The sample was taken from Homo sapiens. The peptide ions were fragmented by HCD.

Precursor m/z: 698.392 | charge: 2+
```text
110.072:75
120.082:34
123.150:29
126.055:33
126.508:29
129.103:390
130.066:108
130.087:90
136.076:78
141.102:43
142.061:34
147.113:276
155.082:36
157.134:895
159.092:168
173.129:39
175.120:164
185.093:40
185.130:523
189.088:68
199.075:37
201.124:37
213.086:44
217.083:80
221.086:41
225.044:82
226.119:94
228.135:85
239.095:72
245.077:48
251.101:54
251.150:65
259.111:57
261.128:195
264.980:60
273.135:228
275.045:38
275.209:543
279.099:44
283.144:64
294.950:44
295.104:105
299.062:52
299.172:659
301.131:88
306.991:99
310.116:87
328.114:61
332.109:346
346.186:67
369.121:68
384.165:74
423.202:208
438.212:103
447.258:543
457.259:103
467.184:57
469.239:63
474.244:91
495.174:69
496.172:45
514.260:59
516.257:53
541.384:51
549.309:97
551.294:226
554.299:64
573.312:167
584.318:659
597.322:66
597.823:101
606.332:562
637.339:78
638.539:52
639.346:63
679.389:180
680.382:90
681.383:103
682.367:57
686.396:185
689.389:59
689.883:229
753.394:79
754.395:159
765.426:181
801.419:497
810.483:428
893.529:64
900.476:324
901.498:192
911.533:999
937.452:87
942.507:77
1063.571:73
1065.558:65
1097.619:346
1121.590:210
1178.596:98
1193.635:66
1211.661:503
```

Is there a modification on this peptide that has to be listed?
No reportable modification.

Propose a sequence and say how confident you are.
AINWTLIHGDKK
Confidence: 99%

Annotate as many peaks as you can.
imm(H) (110.072), y1-H2O (129.103), y1-NH3 (130.087), y1 (147.113), a2 (157.134), imm(W) (159.092), b2 (185.130), internal IN (228.135), internal IH (251.150), internal NW-CO (273.135), y2 (275.209), b3 (299.172), internal NW (301.131), internal HGD (310.116), internal IHGD (423.202), internal HGDK (438.212), y4 (447.258), y9++ (549.309), y5 (584.318), y10-H2O++ (597.322), y10-NH3++ (597.823), y10++ (606.332), y6-H2O (679.389), precursor-H2O++ (689.389), precursor-NH3++ (689.883), y7 (810.483), y8-H2O (893.529), y8 (911.533), y9 (1097.619), y10 (1211.661)

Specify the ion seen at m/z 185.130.
The peak at m/z 185.130 belongs to b2, i.e. the first 2 residues (AI), charge 1+.

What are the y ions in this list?
y1, y2, y4, y5, y7, y8, y9 and y10.